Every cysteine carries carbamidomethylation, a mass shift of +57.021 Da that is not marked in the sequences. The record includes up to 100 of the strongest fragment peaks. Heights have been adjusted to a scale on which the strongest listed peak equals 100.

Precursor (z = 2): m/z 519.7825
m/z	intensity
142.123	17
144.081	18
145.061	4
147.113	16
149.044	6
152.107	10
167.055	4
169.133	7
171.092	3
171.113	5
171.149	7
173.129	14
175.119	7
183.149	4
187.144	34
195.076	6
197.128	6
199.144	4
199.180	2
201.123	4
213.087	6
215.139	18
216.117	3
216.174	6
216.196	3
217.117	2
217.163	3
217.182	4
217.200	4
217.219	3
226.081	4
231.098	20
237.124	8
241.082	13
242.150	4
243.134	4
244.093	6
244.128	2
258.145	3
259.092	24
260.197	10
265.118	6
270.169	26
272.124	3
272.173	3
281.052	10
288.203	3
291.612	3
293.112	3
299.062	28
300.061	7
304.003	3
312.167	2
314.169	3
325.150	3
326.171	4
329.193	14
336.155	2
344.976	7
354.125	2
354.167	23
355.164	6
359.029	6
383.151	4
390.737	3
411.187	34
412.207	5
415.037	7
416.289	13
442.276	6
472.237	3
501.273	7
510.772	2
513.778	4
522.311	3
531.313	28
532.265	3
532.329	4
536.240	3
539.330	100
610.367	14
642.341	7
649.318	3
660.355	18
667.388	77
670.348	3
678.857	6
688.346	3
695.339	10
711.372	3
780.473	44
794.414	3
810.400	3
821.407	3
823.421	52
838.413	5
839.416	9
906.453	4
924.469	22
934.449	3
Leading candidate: EELGAPLGPR (prob. 99%)
Modifications: none; Formula: C45H75N13O15; Precursor error: -0.1 ppm; Matched intensity: 44%; Cleavages seen: 8 of 9; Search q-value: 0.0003; Protein: Collagen type XVIII alpha 1 chain (COL18A1, F1N6W9); Protein positions: 698-707
Labelled peaks:
175.119	y1
272.173	y2
329.193	y3
442.276	y4
539.330	y5
270.169	y5++
610.367	y6
667.388	y7
780.473	y8
390.737	y8++
259.092	b2
312.167	y3-NH3
241.082	b2-H2O
354.167	b3-H2O
411.187	b4-H2O
231.098	a2
510.772	prec-H2O++
171.113	LG internal
215.139	EL-CO internal
242.150	LGA internal
243.134	EL internal

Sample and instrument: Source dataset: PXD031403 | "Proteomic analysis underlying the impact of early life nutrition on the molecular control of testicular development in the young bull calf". The material is from Bos taurus. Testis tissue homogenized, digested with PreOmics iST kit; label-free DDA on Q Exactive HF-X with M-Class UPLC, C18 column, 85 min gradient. Proteins were cut into peptides with trypsin. Tandem mass spectra were obtained by HCD.